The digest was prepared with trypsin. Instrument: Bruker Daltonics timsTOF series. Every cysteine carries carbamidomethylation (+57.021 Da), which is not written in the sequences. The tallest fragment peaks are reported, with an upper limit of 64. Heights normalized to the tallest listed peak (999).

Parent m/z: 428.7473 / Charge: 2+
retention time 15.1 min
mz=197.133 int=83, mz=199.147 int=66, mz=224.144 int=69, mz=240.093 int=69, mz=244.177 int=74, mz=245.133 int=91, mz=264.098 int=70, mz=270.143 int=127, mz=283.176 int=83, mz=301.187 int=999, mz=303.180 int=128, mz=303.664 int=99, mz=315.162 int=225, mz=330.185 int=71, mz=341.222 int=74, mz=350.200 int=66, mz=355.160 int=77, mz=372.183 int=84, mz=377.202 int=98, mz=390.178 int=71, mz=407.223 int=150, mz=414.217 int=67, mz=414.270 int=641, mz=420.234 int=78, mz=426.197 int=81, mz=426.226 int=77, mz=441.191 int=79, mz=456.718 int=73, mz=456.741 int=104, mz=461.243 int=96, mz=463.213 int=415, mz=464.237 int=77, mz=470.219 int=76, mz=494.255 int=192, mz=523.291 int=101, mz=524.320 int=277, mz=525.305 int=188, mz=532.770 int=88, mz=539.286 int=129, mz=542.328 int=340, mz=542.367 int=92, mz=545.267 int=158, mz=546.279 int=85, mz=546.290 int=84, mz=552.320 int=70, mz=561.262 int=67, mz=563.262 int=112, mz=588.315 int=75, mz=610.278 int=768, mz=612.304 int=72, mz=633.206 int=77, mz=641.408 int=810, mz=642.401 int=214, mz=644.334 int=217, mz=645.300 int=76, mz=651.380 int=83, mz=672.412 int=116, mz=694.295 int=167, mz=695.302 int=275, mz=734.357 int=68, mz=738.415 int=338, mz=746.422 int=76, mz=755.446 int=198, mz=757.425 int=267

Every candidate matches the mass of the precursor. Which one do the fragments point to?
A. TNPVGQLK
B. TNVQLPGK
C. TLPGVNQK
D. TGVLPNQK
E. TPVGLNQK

(B)
Matches (b and y ions) = 2 for A, 6 for B, 1 for C, 1 for D and 1 for E.

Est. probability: 0.99
Interpreted peaks: y3-H2O+ = 283.18 | y3+ = 301.19 | b3+ = 315.16 | y4+ = 414.27 | parent-NH3++ = 420.23 | b4-NH3+ = 426.20 | y5-NH3+ = 525.31 | b5-NH3+ = 539.29 | y5+ = 542.33 | y6+ = 641.41 | y7-NH3+ = 738.42 | y7+ = 755.45